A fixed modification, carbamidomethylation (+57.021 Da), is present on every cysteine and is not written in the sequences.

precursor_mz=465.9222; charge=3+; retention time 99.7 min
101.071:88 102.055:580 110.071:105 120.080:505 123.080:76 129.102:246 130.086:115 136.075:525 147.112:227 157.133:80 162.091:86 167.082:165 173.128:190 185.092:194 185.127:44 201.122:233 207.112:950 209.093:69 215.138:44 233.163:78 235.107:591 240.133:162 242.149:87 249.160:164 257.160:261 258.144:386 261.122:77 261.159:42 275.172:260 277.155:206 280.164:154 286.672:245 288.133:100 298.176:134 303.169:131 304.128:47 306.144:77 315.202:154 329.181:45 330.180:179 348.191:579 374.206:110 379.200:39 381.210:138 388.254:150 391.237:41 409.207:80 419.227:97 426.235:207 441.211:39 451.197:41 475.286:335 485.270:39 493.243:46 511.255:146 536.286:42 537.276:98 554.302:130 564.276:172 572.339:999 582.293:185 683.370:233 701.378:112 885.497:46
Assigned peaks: 147.11 (y1+ +K); 275.17 (y2+ +Q); 388.25 (y3+ +L); 475.29 (y4+ +S); 572.34 (y5+ +P); 286.67 (y5++); 701.38 (y6+ +E); 885.50 (y8+ +AI); 235.11 (b2+ +SF); 348.19 (b3+ +L); 511.26 (b4+ +Y); 582.29 (b5+ +A); 129.10 (y1-H2O+); 130.09 (y1-NH3+); 257.16 (y2-H2O+); 258.14 (y2-NH3+); 683.37 (y6-H2O+); 330.18 (b3-H2O+); 493.24 (b4-H2O+); 564.28 (b5-H2O+); 207.11 (a2+); 157.13 (internal AI-CO); 167.08 (internal PS-H2O); 173.13 (internal SL-CO); 185.09 (internal PS); 185.13 (internal AI); 201.12 (internal SL); 233.16 (internal FL-CO); 242.15 (internal LQ); 249.16 (internal LY-CO); 261.16 (internal FL); 277.16 (internal LY); 280.16 (internal PSL-H2O); 298.18 (internal PSL); 329.18 (internal SLQ); 426.24 (internal PSLQ); 101.07 (immonium Q); 102.06 (immonium E); 120.08 (immonium F); 136.08 (immonium Y)
Proposed sequence: SFLYAIEPSLQK
Estimated probability: 99%
Modifications: none | Mass error: +0.1 ppm | Intensity explained: 83% | Backbone bonds with an ion: 10 of 11 | Protein match: Dolichyl-diphosphooligosaccharide--protein glycosyltransferase subunit 1 (MEDL_18296, A0A8S3R481) | Residues: 620-631 | Order taken from the database: S1-F2

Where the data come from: The biological material was derived from Mytilus edulis. Conditions of this sample: material: digestive gland mitochondria; extract: phosphoprotein enrichment; treatment: hypoxia-reoxygenation (10 min anoxia, 15 min reoxygenation). Protease: trypsin. Measured on Q Exactive.